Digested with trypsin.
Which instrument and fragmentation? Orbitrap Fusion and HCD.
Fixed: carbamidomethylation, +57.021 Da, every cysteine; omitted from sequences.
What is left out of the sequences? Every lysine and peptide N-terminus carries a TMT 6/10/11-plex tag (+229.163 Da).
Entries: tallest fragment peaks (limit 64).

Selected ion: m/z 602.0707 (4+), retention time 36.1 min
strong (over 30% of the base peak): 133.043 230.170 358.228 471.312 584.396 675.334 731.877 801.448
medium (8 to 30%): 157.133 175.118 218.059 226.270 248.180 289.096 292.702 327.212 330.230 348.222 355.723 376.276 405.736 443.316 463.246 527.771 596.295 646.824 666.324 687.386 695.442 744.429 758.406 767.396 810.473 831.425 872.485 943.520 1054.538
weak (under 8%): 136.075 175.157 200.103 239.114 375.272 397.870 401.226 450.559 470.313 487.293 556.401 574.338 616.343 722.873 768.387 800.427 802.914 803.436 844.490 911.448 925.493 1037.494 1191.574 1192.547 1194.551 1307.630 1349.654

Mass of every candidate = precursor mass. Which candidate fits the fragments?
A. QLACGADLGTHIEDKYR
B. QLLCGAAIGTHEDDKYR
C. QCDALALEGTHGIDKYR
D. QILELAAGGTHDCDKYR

B, i.e. QLLCGAAIGTHEDDKYR. Count of matched b and y ions: 7 for A, 27 for B, 6 for C and 9 for D.

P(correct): 99%
Ions assigned:
  175.118 y1
  695.442 y3
  348.222 y3++
  810.473 y4
  405.736 y4++
  925.493 y5
  463.246 y5++
  1054.538 y6
  527.771 y6++
  596.295 y7++
  397.870 y7+++
  646.824 y8++
  1349.654 y9
  675.334 y9++
  450.559 y9+++
  731.877 y10++
  767.396 y11++
  802.914 y12++
  831.425 y13++
  911.448 y14++
  358.228 b1
  471.312 b2
  584.396 b3
  744.429 b4
  801.448 b5
  872.485 b6
  943.520 b7
  666.324 y9-H2O++
  722.873 y10-H2O++
  330.230 a1
  443.316 a2
  556.401 a3
  844.490 a6
  200.103 internal-GAA
  218.059 internal-CG
  239.114 internal-TH
  289.096 internal-CGA
  133.043 imm C(cam)
  136.075 imm Y
  230.170 cleaved tag